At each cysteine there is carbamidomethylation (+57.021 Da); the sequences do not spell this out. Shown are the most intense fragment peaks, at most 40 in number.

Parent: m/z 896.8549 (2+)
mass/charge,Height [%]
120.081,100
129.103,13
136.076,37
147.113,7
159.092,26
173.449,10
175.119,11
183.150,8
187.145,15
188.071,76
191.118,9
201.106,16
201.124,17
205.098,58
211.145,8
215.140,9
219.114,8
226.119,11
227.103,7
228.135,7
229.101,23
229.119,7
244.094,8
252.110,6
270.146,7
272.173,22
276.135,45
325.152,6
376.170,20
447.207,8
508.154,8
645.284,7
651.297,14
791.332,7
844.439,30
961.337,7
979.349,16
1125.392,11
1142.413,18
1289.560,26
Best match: EVNEM(ox)MNDYPMFAW
Match confidence: 0.45
Could also be: EVNEMM(ox)NDYPMFAW (0.45)
Neutral mass: 1791.695 Da
Assignments (first sequence): 205.098 (y1); 276.135 (y2); 651.297 (y5); 229.119 (b2); 979.349 (b8); 1142.413 (b9); 325.152 (b3-H2O); 961.337 (b8-H2O); 1125.392 (b9-NH3); 201.124 (a2); 191.118 (int(FA-CO)); 201.106 (int(PM-CO)); 219.114 (int(FA)); 229.101 (int(PM)); 244.094 (int(NE)); 376.170 (int(PMF)); 447.207 (int(PMFA)); 508.154 (int(M(ox)MND)); 120.081 (Imm-F); 136.076 (Imm-Y); 159.092 (Imm-W)

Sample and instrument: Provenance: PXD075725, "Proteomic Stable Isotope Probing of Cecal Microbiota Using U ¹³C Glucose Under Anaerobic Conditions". Sample details: organism: mouse cecal microbiota; treatment: 100% U-13C glucose labelling; medium: deoxygenated M9 medium with 0.3 g/L sodium thioglycolate; setting: anaerobic incubation. Enzyme: trypsin. How were the spectra acquired? On Orbitrap Fusion Lumos, using HCD.